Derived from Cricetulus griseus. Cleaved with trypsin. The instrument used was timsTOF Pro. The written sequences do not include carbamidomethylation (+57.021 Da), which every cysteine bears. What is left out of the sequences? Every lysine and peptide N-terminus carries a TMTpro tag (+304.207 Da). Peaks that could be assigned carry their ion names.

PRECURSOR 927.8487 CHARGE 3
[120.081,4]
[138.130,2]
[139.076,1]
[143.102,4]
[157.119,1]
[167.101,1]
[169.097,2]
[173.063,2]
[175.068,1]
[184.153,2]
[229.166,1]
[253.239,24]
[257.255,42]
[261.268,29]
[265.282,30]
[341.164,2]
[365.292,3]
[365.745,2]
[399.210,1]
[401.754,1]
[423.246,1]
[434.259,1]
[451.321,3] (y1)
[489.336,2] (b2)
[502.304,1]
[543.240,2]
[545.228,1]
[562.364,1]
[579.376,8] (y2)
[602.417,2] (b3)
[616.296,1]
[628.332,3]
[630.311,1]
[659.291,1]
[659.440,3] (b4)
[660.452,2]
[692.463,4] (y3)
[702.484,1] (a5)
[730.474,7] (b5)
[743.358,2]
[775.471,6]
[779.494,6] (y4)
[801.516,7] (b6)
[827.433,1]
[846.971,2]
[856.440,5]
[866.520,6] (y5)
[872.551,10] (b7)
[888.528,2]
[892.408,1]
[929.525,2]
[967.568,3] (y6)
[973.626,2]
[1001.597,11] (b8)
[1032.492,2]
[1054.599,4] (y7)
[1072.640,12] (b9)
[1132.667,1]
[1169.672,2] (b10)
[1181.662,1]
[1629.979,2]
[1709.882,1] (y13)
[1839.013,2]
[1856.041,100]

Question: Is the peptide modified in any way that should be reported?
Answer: No, there is none to report.

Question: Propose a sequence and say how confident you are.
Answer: AILGAAAEAPLCDGLSTSSLQK [near certain]

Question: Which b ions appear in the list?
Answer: b2, b3, b4, b5, b6, b7, b8, b9 and b10.

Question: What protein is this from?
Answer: Liprin-beta-1 isoform X1 (Ppfibp1, A0A9J7H8G1), residues 417 to 438 (other genes whose proteins hold it: 1).

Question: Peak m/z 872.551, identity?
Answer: m/z 872.551: b7, the first 7 residues (AILGAAA), charge 1+.

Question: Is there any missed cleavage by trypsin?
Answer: None present.